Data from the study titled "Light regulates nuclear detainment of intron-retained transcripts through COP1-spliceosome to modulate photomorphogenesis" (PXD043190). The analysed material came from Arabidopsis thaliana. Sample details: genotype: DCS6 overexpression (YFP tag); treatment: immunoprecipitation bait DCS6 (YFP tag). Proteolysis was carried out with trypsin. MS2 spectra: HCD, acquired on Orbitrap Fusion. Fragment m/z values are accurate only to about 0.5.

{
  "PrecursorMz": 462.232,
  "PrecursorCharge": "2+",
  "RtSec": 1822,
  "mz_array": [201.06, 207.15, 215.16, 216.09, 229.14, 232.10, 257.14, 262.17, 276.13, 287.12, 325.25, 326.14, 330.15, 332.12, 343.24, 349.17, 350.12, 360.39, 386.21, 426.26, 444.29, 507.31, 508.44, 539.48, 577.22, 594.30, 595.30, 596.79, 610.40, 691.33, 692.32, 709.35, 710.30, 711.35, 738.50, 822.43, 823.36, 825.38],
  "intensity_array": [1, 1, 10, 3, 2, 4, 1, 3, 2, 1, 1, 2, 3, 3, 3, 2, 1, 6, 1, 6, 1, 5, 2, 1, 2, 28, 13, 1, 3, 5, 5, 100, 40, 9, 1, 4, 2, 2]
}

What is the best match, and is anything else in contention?
TIDSFQGR - firm

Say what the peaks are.
215.16 (b(2)), 232.10 (y(2)), 330.15 (b(3)), 343.24 (y(3)-NH3), 360.39 (y(3)), 507.31 (y(4)), 508.44 (y(4) isotope), 594.30 (y(5)), 595.30 (y(5) isotope), 691.33 (y(6)-H2O), 709.35 (y(6)), 710.30 (y(6) isotope), 822.43 (y(7)), 823.36 (y(7) isotope)

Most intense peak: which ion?
m/z 709.35 = y(6); the last 6 residues (DSFQGR), charge 1+.

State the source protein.
Helicase ATP-binding domain-containing protein (AXX17_At5g33380, A0A178UJD5), residues 865 to 872 (other genes whose proteins hold it: 4).